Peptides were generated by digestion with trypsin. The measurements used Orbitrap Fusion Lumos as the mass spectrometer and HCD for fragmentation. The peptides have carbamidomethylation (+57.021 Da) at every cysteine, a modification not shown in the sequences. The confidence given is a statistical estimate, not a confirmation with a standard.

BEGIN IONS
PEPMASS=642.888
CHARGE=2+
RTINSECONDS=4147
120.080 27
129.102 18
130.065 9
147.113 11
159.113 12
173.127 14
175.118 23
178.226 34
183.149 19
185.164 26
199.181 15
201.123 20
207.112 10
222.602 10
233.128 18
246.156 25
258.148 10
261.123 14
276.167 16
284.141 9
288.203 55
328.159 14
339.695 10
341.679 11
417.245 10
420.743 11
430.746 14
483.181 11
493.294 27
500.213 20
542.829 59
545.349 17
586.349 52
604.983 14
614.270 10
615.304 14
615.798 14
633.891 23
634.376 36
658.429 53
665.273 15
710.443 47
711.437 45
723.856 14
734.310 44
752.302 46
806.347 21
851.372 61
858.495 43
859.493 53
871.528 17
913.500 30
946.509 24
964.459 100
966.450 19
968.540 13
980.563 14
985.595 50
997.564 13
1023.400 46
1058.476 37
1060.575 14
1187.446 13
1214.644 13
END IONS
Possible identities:
  LSVNNVLKEIR | 0.99
Modified residues: none
Molecular formula: C56H101N17O17
Monoisotopic mass: 1283.7561 Da
Intensity explained: 31%
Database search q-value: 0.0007
Observed mass: 1283.761 Da
Residues whose order the peaks leave open: N5-V6
Labelled peaks: 542.83 [y9 2+], 288.20 [y2], 658.43 [y5], 586.35 [y10 2+], 985.60 [y8], 634.38 [p-NH3 2+], 493.29 [y8 2+], 175.12 [y1], 633.89 [p-H2O 2+], 201.12 [b2], 871.53 [y7], 545.35 [y4], 173.13 [a2], 328.16 [internal VNN], 968.54 [y8-NH3], 997.56 [b9], 417.25 [y3]